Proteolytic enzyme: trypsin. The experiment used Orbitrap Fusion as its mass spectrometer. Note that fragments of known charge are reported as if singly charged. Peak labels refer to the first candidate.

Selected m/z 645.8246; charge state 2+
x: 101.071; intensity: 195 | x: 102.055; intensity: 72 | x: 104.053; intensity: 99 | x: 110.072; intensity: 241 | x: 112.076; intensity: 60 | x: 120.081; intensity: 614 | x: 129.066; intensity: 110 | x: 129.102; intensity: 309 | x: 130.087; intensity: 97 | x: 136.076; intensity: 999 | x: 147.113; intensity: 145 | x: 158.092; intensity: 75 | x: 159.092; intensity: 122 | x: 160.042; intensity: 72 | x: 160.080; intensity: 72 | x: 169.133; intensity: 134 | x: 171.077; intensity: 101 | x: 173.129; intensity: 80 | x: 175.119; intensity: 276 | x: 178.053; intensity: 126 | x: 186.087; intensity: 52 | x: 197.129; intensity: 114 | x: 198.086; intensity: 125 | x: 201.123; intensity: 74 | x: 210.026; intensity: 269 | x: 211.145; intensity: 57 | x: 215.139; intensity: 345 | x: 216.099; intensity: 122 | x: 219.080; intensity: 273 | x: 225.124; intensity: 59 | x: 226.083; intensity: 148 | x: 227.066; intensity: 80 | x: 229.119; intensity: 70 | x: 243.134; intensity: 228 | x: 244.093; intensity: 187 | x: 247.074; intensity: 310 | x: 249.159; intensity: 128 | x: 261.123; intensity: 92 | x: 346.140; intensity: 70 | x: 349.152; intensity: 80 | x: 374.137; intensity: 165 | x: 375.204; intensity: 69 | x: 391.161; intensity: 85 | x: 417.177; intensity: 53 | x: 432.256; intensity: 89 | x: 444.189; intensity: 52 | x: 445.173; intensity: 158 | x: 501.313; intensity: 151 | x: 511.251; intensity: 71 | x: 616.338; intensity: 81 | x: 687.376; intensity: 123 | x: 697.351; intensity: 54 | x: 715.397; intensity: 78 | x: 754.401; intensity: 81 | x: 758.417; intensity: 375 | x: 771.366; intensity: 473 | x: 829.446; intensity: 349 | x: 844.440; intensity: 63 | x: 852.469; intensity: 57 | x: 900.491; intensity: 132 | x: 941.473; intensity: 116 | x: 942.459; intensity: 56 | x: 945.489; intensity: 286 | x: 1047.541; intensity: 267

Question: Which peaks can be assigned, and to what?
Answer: 175.119 is y_1; 501.313 is y_4; 616.338 is y_5; 687.376 is y_6; 758.417 is y_7; 829.446 is y_8; 900.491 is y_9; 1047.541 is y_10; 244.093 is b_2; 391.161 is b_3; 158.092 is y_1-NH3; 226.083 is b_2-H2O; 227.066 is b_2-NH3; 374.137 is b_3-NH3; 444.189 is b_4-H2O; 445.173 is b_4-NH3; 101.071 is a_1; 216.099 is a_2; 120.081 is F immonium

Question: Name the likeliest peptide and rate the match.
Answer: {"QDFAAAADNLVR": 0.99}